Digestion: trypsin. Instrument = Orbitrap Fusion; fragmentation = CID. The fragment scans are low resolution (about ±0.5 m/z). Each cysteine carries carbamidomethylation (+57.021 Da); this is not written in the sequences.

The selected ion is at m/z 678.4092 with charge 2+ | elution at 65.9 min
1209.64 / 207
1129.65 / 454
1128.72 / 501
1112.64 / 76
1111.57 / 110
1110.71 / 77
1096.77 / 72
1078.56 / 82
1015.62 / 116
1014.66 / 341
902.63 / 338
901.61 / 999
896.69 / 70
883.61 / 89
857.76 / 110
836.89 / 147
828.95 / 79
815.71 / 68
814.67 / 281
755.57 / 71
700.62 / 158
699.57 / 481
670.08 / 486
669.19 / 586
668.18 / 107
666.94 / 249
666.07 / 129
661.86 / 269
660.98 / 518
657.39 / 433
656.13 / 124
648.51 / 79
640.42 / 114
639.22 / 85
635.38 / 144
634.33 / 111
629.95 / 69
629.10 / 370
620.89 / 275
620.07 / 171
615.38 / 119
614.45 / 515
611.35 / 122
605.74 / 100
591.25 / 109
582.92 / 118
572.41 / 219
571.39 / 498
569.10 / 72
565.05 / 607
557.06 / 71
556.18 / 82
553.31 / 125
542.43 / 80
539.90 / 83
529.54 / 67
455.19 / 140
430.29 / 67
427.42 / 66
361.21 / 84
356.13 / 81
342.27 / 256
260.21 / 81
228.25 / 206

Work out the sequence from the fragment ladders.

With m/z 678.4092 and charge 2+, the precursor has a neutral mass of 1354.804 Da.

We read the y series from the C-terminus, starting from water plus a proton (19.018):
y2 260.21: +241.19 = possibly K/Q + L/I (order not shown)
y3 361.21: +101.00 = T
y5 571.39: +210.18 = possibly L/I + P (order not shown)
y6 699.57: +128.18 = K/Q
y7 814.67: +115.10 = D
y8 901.61: +86.94 = S
y9 1014.66: +113.05 = L/I
y10 1128.72: +114.06 = N
The gap from the last y ion to the whole peptide (MH+) is 227.09, which corresponds to possibly A + R, or K/Q + V, or L/I + N (order not shown)

b ladder, starting at 1.007 for a proton, read from the N-terminus:
b2 228.25: +227.24 = possibly A + R, or K/Q + V, or L/I + N (order not shown)
b3 342.27: +114.02 = N
b4 455.19: +112.92 = L/I
b5 542.43: +87.24 = S
b6 657.39: +114.96 = D
b 1096.77: +439.38 = an unread stretch
b 1209.64: +112.87 = L/I
Difference between MH+ less water and the last b ion: 128.16 = K/Q

Combined: [227.24 Da]NLSD(K/Q)[210.18 Da]TL(K/Q). These steps give only the mass of each gap. Each L may be isoleucine.

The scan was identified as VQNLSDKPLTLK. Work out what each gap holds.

- VQ: calculated 227.127, observed 227.24
- PL: calculated 210.137, observed 210.18
Total: 1354.782 Da calculated, 1354.804 Da from the precursor.

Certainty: 0.99
Interpreted peaks: 901.61 y8+ | 565.05 y10++ | 669.19 precursor-H2O++ | 1128.72 y10+ | 571.39 y5+ | 699.57 y6+ | 1129.65 y10+ M+1 | 657.39 b6+ | 629.10 y11++ | 1014.66 y9+ | 902.63 y8+ M+1 | 814.67 y7+ | 342.27 b3+ | 572.41 y5+ M+1 | 1209.64 b11+ | 228.25 b2+ | 620.07 y11-H2O++ | 700.62 y6+ M+1 | 455.19 b4+ | 1015.62 y9+ M+1 | 640.42 b6-NH3+ | 883.61 y8-H2O+ | 361.21 y3+ | 1078.56 b10-H2O+ | 260.21 y2+ | 542.43 b5+ | 1110.71 y10-H2O+ | 1096.77 b10+ | 815.71 y7+ M+1 | 427.42 a4+